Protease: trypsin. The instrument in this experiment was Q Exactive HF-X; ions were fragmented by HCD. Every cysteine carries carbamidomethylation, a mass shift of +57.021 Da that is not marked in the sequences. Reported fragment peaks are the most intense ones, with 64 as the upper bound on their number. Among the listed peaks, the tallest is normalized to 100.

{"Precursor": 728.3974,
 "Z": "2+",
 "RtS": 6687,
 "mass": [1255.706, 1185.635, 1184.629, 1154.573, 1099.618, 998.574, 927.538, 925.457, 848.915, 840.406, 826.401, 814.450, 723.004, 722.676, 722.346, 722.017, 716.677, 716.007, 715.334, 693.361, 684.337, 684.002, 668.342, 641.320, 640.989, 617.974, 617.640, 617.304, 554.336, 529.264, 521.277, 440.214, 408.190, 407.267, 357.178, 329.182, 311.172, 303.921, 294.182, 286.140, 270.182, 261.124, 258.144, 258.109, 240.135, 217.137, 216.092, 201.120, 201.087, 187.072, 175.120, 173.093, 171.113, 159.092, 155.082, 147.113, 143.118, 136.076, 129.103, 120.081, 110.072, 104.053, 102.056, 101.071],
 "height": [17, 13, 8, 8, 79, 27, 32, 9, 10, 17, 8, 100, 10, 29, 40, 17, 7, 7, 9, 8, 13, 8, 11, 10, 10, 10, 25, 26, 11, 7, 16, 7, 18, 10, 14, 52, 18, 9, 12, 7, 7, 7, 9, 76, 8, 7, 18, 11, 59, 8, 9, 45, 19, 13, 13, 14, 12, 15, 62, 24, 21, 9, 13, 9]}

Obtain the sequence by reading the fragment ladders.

Precursor m/z = 728.3974, charge = 2+, neutral mass = 1454.780 Da.

y series, C-terminal end first, starting from the mass of water plus a proton (19.018):
y1 147.113: +128.095 = K
y2 294.182: +147.069 = F
y3 407.267: +113.085 = L/I
y4 554.336: +147.069 = F
y6 814.450: +260.114 = a gap (could be L/I + M(+15.99), or P + Y, in either order)
y7 927.538: +113.088 = L/I
y8 998.574: +71.036 = A
y9 1099.618: +101.044 = T
y? 1255.706: +156.088 = a gap (could be R, or G + V, in either order)
Gap from the last y ion to MH+: 200.08 = a gap (could be A + E, in either order)

Reading the b ions from the N-terminus, with a proton (1.007) as the start:
b2 201.087: +200.080 = a gap (could be A + E, in either order)
b3 258.109: +57.022 = G
b4 357.178: +99.069 = V
b6 529.264: +172.086 = a gap (could be A + T, in either order)

The steps fix {200.080}GVTAL{260.114}FLFK, where a mass stands for residues that they leave open. L stands for leucine or isoleucine, which have the same mass.

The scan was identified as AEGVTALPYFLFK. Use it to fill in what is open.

200.080: AE, 200.080 by calculation
260.114: PY, 260.116 by calculation
Its calculated mass is 1454.781 Da, and the precursor gives 1454.780.

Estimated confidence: 99%
Marked peaks: 102.06: Imm-E; 120.08: Imm-F; 129.10: y1-H2O+; 136.08: Imm-Y; 147.11: y1+; 173.09: a2+; 187.07: internal EG; 201.09: b2+; 240.14: internal GVT-H2O; 258.11: b3+; 258.14: internal GVT; 261.12: internal PY; 286.14: internal EGV; 294.18: y2+; 329.18: a4+; 357.18: b4+; 407.27: y3+; 408.19: internal PYF; 440.21: b5-H2O+; 521.28: internal LPYF; 529.26: b6+; 554.34: y4+; 668.34: internal PYFLF; 814.45: y6+; 927.54: y7+; 998.57: y8+; 1099.62: y9+; 1255.71: y11+